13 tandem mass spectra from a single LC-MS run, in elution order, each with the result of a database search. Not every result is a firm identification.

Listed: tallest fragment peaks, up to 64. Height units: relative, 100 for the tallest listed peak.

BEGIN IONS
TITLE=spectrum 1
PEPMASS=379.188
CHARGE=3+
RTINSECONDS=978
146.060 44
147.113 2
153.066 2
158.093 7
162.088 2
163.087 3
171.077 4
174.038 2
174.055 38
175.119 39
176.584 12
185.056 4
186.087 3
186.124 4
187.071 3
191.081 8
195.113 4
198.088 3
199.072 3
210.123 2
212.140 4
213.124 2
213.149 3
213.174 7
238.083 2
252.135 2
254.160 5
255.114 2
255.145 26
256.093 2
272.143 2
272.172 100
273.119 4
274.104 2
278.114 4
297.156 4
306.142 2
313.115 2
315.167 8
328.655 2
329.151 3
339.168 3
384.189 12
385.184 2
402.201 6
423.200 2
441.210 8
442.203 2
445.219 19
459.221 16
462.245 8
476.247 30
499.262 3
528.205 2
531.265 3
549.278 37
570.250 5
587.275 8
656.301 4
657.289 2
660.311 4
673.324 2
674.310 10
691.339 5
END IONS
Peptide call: KGESGQSW(kyn)PR - 90%
Formula: C47H74N16O17 | Source protein: Prostaglandin E synthase 3 (PTGES3, Q15185) | Protein positions: 79-88 | Protein's organism: Homo sapiens | Residues the ladder does not order: K1-G2
Marked peaks: [(158.093, "y1-NH3"), (175.119, "y1"), (186.087, "int. GQ"), (186.124, "b2"), (187.071, "int. GE"), (254.160, "y2-H2O"), (255.145, "y2-NH3"), (256.093, "int. GES-H2O"), (272.172, "y2"), (273.119, "int. SGQ"), (274.104, "int. GES"), (278.114, "int. SW(kyn)"), (297.156, "b3-H2O"), (315.167, "b3"), (328.655, "b7-H2O^2"), (329.151, "b7-NH3^2"), (339.168, "y5^2"), (384.189, "b4-H2O"), (402.201, "b4"), (441.210, "b5-H2O"), (445.219, "y3-NH3"), (459.221, "b5"), (462.245, "y3"), (531.265, "y4-H2O"), (549.278, "y4"), (570.250, "b6-NH3"), (587.275, "b6"), (656.301, "b7-H2O"), (657.289, "b7-NH3"), (660.311, "y5-NH3"), (674.310, "b7")]

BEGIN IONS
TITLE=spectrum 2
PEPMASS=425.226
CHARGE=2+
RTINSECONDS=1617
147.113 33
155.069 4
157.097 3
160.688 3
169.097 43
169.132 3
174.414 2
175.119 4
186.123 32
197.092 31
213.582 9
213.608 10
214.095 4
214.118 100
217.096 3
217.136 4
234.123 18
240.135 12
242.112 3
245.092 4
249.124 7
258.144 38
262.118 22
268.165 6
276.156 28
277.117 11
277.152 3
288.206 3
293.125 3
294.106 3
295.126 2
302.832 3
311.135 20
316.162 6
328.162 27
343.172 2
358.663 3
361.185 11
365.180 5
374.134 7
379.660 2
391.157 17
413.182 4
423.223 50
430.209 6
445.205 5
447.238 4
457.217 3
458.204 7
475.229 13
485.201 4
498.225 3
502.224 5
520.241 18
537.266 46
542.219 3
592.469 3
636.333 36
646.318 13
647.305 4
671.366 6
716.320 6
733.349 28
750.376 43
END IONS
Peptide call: VNVNFEK - 99%
Formula: C38H60N10O12 | Source protein: Prostaglandin E synthase 3 (PTGES3, Q15185) | Protein positions: 27-33 | Protein's organism: Homo sapiens | Peptide ends: one end was not made by the enzyme | Residues the ladder does not order: none
Marked peaks: [(147.113, "y1"), (186.123, "a2"), (197.092, "b2-NH3"), (214.118, "b2"), (234.123, "int. NF-CO"), (249.124, "int. FE-CO"), (258.144, "y2-H2O"), (262.118, "int. NF"), (276.156, "y2"), (277.117, "int. FE"), (328.162, "int. NVN"), (361.185, "int. VNF"), (391.157, "int. NFE"), (423.223, "y3"), (475.229, "int. NVNF"), (520.241, "y4-NH3"), (537.266, "y4"), (636.333, "y5"), (733.349, "y6-NH3"), (750.376, "y6")]

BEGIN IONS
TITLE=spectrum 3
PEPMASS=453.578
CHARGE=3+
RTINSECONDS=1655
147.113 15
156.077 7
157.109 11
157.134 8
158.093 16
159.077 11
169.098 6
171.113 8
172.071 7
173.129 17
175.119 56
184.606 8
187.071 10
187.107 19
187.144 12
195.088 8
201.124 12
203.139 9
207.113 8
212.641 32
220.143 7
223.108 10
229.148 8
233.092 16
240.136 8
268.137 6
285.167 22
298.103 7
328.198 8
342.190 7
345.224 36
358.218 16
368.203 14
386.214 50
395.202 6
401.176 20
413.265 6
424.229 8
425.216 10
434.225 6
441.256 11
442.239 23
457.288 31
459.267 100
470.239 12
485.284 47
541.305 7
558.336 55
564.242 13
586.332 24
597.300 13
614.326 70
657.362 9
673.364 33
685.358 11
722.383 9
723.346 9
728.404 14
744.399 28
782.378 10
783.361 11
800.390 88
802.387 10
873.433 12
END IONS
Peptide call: RQLSEDGRQLR at M+1 - 15% / RQLSEDGRQ(deam)LR - 10%
Marked peaks (best match): [(157.109, "y1-H2O"), (158.093, "y1-NH3"), (175.119, "y1"), (285.167, "b2"), (342.190, "int. GRQ"), (457.288, "a4"), (485.284, "b4"), (586.332, "a5"), (597.300, "b5-NH3"), (614.326, "b5")]

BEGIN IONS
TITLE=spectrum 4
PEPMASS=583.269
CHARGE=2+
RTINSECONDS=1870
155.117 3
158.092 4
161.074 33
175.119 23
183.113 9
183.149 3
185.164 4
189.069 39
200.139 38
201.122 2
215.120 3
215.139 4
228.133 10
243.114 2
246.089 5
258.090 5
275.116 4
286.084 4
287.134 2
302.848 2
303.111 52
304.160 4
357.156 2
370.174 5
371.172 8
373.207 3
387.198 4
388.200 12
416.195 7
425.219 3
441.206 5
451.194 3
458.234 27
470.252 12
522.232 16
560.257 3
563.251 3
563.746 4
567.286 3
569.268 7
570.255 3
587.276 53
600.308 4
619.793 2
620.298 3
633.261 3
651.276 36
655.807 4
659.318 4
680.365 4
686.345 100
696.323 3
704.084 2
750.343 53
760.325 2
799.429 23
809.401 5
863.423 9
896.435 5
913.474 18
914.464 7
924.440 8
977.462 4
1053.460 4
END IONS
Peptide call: GMNIVEAM(ox)ER - 99%
Formula: C46H80N14O17S2 | Source protein: Peptidyl-prolyl cis-trans isomerase A (PPIA, P62937) | Protein positions: 135-144 | Protein's organism: Homo sapiens | Peptide ends: one end was not made by the enzyme | Residues the ladder does not order: G1-M2
Marked peaks: [(158.092, "y1-NH3"), (161.074, "a2"), (175.119, "y1"), (189.069, "b2"), (200.139, "int. NI-CO"), (228.133, "int. NI"), (246.089, "int. MN"), (275.116, "a3"), (286.084, "b3-NH3"), (287.134, "y2-NH3"), (303.111, "b3"), (304.160, "y2"), (387.198, "y3-CH4SO"), (388.200, "a4"), (416.195, "b4"), (451.194, "y3"), (458.234, "y4-CH4SO"), (522.232, "y4"), (587.276, "y5-CH4SO"), (633.261, "y5-H2O"), (651.276, "y5"), (686.345, "y6-CH4SO"), (750.343, "y6"), (799.429, "y7-CH4SO"), (863.423, "y7"), (913.474, "y8-CH4SO"), (977.462, "y8")]

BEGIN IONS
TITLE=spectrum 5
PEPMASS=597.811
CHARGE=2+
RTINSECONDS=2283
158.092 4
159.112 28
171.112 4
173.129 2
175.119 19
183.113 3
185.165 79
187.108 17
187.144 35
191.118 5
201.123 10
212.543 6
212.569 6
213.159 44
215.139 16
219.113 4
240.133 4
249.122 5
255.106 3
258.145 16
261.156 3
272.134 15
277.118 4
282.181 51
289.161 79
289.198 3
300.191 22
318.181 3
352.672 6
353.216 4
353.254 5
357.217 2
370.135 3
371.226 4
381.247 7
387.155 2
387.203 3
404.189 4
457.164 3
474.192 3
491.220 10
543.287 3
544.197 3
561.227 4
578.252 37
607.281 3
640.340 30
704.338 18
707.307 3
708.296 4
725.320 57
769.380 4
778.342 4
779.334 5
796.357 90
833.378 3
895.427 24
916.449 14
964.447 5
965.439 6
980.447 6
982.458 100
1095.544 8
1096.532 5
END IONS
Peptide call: VLSVAFSSDNR - 99%
Formula: C51H83N15O18 | Source protein: Small ribosomal subunit protein RACK1 (RACK1, P63244) | Protein positions: 108-118 | Protein's organism: Homo sapiens | Peptide ends: one end was not made by the enzyme | Residues the ladder does not order: none
Marked peaks: [(158.092, "y1-NH3"), (159.112, "int. SV-CO"), (171.112, "int. VA"), (173.129, "int. LS-CO"), (175.119, "y1"), (183.113, "int. LS-H2O"), (185.165, "a2"), (187.108, "int. SV"), (191.118, "int. AF-CO"), (201.123, "int. LS"), (213.159, "b2"), (219.113, "int. AF"), (240.133, "int. SVA-H2O"), (258.145, "int. SVA"), (272.134, "y2-NH3"), (282.181, "b3-H2O"), (289.161, "y2"), (300.191, "b3"), (318.181, "int. VAF"), (371.226, "int. LSVA"), (381.247, "b4-H2O"), (404.189, "y3"), (474.192, "y4-NH3"), (491.220, "y4"), (561.227, "y5-NH3"), (578.252, "y5"), (707.307, "y6-H2O"), (708.296, "y6-NH3"), (725.320, "y6"), (778.342, "y7-H2O"), (779.334, "y7-NH3"), (796.357, "y7"), (895.427, "y8"), (964.447, "y9-H2O"), (965.439, "y9-NH3"), (982.458, "y9"), (1095.544, "y10")]

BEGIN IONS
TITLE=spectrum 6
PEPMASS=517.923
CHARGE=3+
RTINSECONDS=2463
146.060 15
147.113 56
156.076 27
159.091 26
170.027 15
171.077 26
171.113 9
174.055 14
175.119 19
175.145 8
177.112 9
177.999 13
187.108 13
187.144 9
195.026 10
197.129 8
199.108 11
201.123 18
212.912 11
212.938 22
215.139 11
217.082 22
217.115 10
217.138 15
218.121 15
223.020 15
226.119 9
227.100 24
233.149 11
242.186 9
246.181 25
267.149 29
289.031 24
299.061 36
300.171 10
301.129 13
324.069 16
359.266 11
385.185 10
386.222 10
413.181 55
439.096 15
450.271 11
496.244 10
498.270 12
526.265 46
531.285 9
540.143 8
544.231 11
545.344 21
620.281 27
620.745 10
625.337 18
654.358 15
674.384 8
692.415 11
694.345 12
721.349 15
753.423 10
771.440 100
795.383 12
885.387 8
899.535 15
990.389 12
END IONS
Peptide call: TC(cys)TDIKPEWLVK - 90%
Formula: C68H110N16O21S2 | Source protein: ATP-dependent RNA helicase DHX15 (DHX15, O43143) | Protein positions: 749-760 | Protein's organism: Homo sapiens | Residues the ladder does not order: T1-C2, T3-D4
Marked peaks: [(147.113, "y1"), (159.091, "imm(W)"), (246.181, "y2"), (324.069, "b2"), (359.266, "y3"), (386.222, "y6^2"), (413.181, "int. PEW"), (439.096, "int. C(cys)TD"), (450.271, "y7^2"), (526.265, "int. PEWL"), (540.143, "b4"), (545.344, "y4"), (625.337, "int. PEWLV"), (674.384, "y5"), (753.423, "y6-H2O"), (771.440, "y6"), (899.535, "y7"), (990.389, "b8-NH3")]

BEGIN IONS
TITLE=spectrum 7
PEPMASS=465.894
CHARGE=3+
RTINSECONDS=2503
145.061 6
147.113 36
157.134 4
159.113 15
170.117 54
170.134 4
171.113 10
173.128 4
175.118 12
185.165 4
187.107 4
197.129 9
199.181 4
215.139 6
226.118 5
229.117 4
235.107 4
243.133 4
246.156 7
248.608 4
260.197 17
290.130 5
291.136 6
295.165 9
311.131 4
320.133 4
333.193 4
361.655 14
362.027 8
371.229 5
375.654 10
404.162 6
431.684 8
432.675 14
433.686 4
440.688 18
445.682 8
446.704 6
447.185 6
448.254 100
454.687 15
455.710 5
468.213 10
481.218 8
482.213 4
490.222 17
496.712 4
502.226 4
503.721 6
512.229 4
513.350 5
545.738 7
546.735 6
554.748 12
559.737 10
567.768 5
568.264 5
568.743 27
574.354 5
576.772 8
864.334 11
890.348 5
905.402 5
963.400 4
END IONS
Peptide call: GSVLEPEGTVEIK with a calcium ion in place of two protons (+37.947 Da) (unlocalised) - 40%
Marked peaks: [(145.061, "b2"), (147.113, "y1"), (226.118, "b3-H2O"), (260.197, "y2"), (371.229, "y3-H2O"), (567.768, "y10-H2O^2"), (568.264, "y10-NH3^2"), (576.772, "y10^2"), (890.348, "b9-H2O")]

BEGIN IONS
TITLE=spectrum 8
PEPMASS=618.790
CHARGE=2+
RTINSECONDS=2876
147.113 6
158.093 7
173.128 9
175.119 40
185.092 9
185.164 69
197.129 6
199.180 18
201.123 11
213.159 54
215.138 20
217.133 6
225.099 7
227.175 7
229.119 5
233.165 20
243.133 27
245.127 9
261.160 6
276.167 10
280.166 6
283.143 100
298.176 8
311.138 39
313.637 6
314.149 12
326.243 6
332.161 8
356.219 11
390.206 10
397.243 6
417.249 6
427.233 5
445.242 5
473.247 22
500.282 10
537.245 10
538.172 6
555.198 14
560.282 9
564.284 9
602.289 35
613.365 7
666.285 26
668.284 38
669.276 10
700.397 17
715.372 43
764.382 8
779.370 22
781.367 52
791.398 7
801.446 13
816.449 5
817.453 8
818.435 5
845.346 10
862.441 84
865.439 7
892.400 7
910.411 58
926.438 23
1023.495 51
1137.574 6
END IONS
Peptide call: FYFLEM(ox)NTR - 99%
Formula: C57H81N13O16S | Source protein: Propionyl-CoA carboxylase alpha chain, mitochondrial (PCCA, P05165) | Protein positions: 345-353 | Protein's organism: Homo sapiens | Peptide ends: one end was not made by the enzyme | Residues the ladder does not order: F1-Y2
Marked peaks: [(158.093, "y1-NH3"), (175.119, "y1"), (276.167, "y2"), (283.143, "a2"), (311.138, "b2"), (390.206, "y3"), (473.247, "y4-CH4SO"), (537.245, "y4"), (602.289, "y5-CH4SO"), (666.285, "y5"), (715.372, "y6-CH4SO"), (779.370, "y6"), (862.441, "y7-CH4SO"), (926.438, "y7")]

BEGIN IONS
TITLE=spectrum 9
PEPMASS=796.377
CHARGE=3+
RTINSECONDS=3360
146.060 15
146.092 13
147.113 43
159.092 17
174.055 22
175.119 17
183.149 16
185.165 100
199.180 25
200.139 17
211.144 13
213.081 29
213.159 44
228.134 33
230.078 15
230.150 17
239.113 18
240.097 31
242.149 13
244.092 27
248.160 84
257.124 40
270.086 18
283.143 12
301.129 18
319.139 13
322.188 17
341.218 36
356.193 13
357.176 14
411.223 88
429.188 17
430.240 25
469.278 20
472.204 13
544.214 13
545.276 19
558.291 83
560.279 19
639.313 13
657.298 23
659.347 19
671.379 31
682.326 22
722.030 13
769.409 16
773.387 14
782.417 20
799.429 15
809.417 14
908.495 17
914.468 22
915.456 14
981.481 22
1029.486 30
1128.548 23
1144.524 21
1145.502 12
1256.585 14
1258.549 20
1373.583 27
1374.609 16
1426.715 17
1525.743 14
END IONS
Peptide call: IVQQW(kyn)NLQDNDDDQLFYTK - 90%
Formula: C105H155N27O37 | Source protein: Procollagen-lysine,2-oxoglutarate 5-dioxygenase 2 (PLOD2, O00469) | Protein positions: 179-197 | Protein's organism: Homo sapiens | Residues the ladder does not order: I1-V2, L7-Q8
Marked peaks: [(147.113, "y1"), (159.092, "imm(W)"), (185.165, "a2"), (200.139, "int. VQ-CO"), (213.159, "b2"), (228.134, "int. VQ"), (230.078, "int. DN"), (230.150, "y2-H2O"), (242.149, "int. LQ"), (244.092, "int. QD"), (248.160, "y2"), (257.124, "int. QQ"), (319.139, "int. QW(kyn)"), (341.218, "b3"), (356.193, "int. VQQ"), (357.176, "int. LQD"), (411.223, "y3"), (469.278, "b4"), (472.204, "int. DDQL"), (558.291, "y4"), (659.347, "b5"), (671.379, "y5"), (773.387, "b6"), (782.417, "y6-NH3"), (799.429, "y6"), (914.468, "y7"), (1029.486, "y8"), (1144.524, "y9"), (1258.549, "y10"), (1373.583, "y11")]

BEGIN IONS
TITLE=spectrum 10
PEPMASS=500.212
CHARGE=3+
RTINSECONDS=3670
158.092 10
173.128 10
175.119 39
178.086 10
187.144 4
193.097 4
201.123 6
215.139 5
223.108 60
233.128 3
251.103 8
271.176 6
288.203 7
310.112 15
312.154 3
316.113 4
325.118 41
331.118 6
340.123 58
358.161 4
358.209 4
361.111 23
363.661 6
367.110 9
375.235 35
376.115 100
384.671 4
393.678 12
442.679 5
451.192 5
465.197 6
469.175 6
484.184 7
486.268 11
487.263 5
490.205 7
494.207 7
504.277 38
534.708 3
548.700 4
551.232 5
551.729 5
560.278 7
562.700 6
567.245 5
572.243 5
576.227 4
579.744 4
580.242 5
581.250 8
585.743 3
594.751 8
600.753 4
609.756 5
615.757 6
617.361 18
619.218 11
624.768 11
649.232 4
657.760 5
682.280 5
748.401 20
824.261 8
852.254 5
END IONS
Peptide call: SYSPYDMLESIR, carrying a calcium ion in place of two protons (+37.947 Da) at an undetermined site - 90%
Marked peaks: [(158.092, "y1-NH3"), (173.128, "int. SI-CO"), (175.119, "y1"), (201.123, "int. SI"), (223.108, "a2"), (251.103, "b2"), (271.176, "y2-NH3"), (288.203, "y2"), (358.209, "y3-NH3"), (375.235, "y3"), (442.679, "y7-NH3^2"), (451.192, "y7^2"), (486.268, "y4-H2O"), (494.207, "precursor-H2O^3"), (504.277, "y4"), (572.243, "y9-H2O^2"), (580.242, "b5-H2O"), (581.250, "y9^2"), (615.757, "y10-H2O^2"), (617.361, "y5"), (624.768, "y10^2"), (748.401, "y6")]

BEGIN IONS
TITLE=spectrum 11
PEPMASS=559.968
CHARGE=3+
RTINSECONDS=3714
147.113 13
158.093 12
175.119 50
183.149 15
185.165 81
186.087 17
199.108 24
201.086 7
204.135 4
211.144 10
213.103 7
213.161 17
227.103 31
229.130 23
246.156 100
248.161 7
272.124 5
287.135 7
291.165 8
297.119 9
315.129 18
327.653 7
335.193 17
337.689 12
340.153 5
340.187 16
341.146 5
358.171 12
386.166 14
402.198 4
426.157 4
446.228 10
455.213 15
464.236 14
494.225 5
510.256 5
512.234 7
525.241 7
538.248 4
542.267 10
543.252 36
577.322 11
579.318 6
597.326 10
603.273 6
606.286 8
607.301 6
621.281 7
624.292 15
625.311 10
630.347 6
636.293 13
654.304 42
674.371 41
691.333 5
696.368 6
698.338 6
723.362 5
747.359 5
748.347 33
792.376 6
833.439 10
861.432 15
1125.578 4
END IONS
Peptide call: LVPELDTIVPLESTK with an aluminium ion in place of three protons (+23.958 Da) (unlocalised) - 90%
Source protein: Propionyl-CoA carboxylase beta chain, mitochondrial (PCCB, P05166) | Protein positions: 298-312 | Protein's organism: Homo sapiens
Marked peaks: [(147.113, "y1"), (185.165, "a2"), (213.161, "b2"), (248.161, "y2"), (335.193, "y3"), (337.689, "y6^2"), (340.187, "int. PEL"), (446.228, "y4-H2O"), (464.236, "y4"), (577.322, "y5"), (674.371, "y6"), (691.333, "b6"), (792.376, "b7")]

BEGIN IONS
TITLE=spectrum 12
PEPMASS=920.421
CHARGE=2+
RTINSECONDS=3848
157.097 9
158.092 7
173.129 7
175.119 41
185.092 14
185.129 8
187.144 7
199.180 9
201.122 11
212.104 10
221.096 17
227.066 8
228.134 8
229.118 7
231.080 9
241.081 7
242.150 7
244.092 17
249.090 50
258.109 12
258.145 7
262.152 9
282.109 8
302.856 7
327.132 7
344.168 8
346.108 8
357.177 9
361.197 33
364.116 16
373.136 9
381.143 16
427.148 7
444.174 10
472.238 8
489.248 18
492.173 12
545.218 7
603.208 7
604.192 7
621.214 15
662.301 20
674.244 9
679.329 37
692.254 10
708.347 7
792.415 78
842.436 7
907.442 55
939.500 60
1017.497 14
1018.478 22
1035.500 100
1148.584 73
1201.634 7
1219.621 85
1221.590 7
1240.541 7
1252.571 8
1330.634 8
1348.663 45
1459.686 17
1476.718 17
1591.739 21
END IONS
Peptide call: M(ox)TDQEAIQDLW(kyn)QWR - 90%
Formula: C79H118N22O27S | Source protein: Nucleophosmin (NPM1, P06748) | Protein positions: 278-291 | Protein's organism: Homo sapiens | Residues the ladder does not order: M1-T2, W11-Q12
Marked peaks: [(158.092, "y1-NH3"), (175.119, "y1"), (185.092, "b2-CH4SO"), (185.129, "int. AI"), (201.122, "int. DL-CO"), (221.096, "a2"), (229.118, "int. DL"), (231.080, "b2-H2O"), (242.150, "int. IQ"), (244.092, "int. DQ"), (249.090, "b2"), (258.109, "int. QE"), (344.168, "y2-NH3"), (346.108, "b3-H2O"), (357.177, "int. IQD"), (361.197, "y2"), (364.116, "b3"), (373.136, "int. DQE"), (444.174, "int. DQEA"), (492.173, "b4"), (603.208, "b5-H2O"), (604.192, "b5-NH3"), (621.214, "b5"), (662.301, "y4-NH3"), (674.244, "b6-H2O"), (679.329, "y4"), (692.254, "b6"), (792.415, "y5"), (907.442, "y6"), (1017.497, "y7-H2O"), (1018.478, "y7-NH3"), (1035.500, "y7"), (1148.584, "y8"), (1219.621, "y9"), (1348.663, "y10"), (1459.686, "y11-NH3"), (1476.718, "y11"), (1591.739, "y12")]

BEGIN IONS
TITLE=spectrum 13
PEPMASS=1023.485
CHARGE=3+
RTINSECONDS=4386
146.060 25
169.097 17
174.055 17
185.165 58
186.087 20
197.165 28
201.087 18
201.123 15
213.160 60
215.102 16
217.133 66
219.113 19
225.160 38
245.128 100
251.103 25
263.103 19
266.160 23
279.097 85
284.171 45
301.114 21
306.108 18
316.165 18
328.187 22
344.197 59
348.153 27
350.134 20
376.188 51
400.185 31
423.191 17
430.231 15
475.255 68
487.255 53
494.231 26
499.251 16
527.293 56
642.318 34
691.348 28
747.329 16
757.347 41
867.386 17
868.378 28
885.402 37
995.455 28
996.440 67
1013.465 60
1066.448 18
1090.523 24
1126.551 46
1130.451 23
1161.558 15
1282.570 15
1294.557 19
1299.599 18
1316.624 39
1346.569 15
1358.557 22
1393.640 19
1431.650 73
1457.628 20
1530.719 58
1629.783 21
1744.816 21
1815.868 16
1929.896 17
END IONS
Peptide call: YDAPFVFAEVNADVVDW(kyn)IQQDDGSVHK - 90%
Formula: C138H198N34O46 | Source protein: Protein-glutamine gamma-glutamyltransferase 2 (TGM2, P21980) | Protein positions: 388-414 | Protein's organism: Homo sapiens | Residues the ladder does not order: Y1-D2, P4-V10, N11-A12, G23-V25, H26-K27
Marked peaks: [(169.097, "int. AP"), (186.087, "int. NA"), (201.087, "int. AE"), (215.102, "int. DV"), (217.133, "int. PF-CO"), (219.113, "int. FA"), (245.128, "int. PF"), (251.103, "a2"), (266.160, "y2-H2O"), (279.097, "b2"), (284.171, "y2"), (301.114, "int. NAD"), (306.108, "int. DW(kyn)"), (316.165, "int. APF"), (344.197, "int. PFV"), (348.153, "int. FAE"), (350.134, "b3"), (400.185, "int. VNAD"), (527.293, "y5"), (642.318, "y6"), (691.348, "int. PFVFAE"), (757.347, "y7"), (868.378, "y8-NH3"), (885.402, "y8"), (995.455, "y9-H2O"), (996.440, "y9-NH3"), (1013.465, "y9"), (1126.551, "y10"), (1299.599, "y11-NH3"), (1316.624, "y11"), (1431.650, "y12"), (1530.719, "y13"), (1629.783, "y14"), (1744.816, "y15"), (1929.896, "y17")]

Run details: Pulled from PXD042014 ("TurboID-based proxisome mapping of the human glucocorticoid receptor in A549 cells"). The material is from Homo sapiens. Sample details: strain: A549; material: cells; extract: streptavidin pull-down of biotinylated proteins. Protein digestion was performed with trypsin. The instrument in this experiment was Q Exactive HF; ions were fragmented by HCD.